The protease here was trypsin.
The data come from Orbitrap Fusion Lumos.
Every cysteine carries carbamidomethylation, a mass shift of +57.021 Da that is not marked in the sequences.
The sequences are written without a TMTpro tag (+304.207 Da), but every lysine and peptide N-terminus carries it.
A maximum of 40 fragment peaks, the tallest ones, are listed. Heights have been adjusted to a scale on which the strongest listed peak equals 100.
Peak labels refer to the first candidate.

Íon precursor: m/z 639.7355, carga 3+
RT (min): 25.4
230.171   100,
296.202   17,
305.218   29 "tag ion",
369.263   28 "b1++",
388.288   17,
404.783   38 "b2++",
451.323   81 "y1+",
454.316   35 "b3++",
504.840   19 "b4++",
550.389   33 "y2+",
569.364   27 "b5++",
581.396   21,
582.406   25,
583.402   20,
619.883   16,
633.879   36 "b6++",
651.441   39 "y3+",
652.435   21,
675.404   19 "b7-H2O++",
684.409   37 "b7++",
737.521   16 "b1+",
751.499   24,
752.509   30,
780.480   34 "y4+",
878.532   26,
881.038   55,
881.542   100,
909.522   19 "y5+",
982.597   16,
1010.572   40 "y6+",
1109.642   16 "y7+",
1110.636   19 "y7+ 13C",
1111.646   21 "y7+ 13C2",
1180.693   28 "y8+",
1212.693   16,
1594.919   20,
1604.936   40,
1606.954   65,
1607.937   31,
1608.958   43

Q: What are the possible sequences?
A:
* KAVTEETVK (0.99)